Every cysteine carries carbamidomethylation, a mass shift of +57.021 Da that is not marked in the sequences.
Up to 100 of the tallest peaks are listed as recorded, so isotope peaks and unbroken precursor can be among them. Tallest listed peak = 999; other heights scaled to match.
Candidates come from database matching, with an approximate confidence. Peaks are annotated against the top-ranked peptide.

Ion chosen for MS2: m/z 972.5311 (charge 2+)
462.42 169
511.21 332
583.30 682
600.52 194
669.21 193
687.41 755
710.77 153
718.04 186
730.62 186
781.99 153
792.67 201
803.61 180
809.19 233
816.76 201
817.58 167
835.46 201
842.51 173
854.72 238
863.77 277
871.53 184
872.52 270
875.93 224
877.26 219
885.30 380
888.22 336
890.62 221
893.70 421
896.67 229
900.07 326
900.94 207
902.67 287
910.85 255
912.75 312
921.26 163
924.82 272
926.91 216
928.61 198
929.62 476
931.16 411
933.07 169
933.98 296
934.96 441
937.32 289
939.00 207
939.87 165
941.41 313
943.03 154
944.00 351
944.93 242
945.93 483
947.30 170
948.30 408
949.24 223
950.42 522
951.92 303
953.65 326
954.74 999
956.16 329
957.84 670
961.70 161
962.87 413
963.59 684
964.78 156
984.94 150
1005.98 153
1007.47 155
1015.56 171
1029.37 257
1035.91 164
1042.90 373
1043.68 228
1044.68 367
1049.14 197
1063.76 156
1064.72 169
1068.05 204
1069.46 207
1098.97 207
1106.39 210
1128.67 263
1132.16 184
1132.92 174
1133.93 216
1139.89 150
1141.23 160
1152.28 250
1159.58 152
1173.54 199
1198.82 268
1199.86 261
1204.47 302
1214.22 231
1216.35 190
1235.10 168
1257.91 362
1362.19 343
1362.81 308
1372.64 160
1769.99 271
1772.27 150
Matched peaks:
y6 600.52
y7 +S 687.41
y8 +E 816.76
y9 +L 929.62
y10 +L 1042.90
y12 +GV 1198.82
y13 +Y 1362.19
b5 583.30
b7 +YG 803.61
b8 +V 902.67
b9 +L 1015.56
b10 +L 1128.67
b11 +E 1257.91
b17 1769.99
precursor-H2O++ 963.59
Candidate sequences:
1. [Gln->pyro-Glu]-QISRDYGVLLESAGIALR, 99%
Molecular formula: C86H142N24O27
Calculated monoisotopic mass: 1943.0476 Da
Precursor mass error: +0.0 ppm
Share of listed intensity explained: 20%
Bond coverage: 9 of 17
Protein: Thioredoxin-dependent peroxide reductase, mitochondrial (Prdx3, P20108)
Protein positions: 168-185
Species: Mus musculus
Order not fixed by the main ion series: Q1-D5, A13-L17

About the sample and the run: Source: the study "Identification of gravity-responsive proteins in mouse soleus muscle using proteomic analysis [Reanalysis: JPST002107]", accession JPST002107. Sample species: Mus musculus. The sample: strain: C57BL/6J; material: soleus muscle; treatment: hypergravity. The peptides result from digestion with trypsin. Instrument = LTQ Orbitrap Elite. MS2 resolution: low (0.5 m/z tolerance).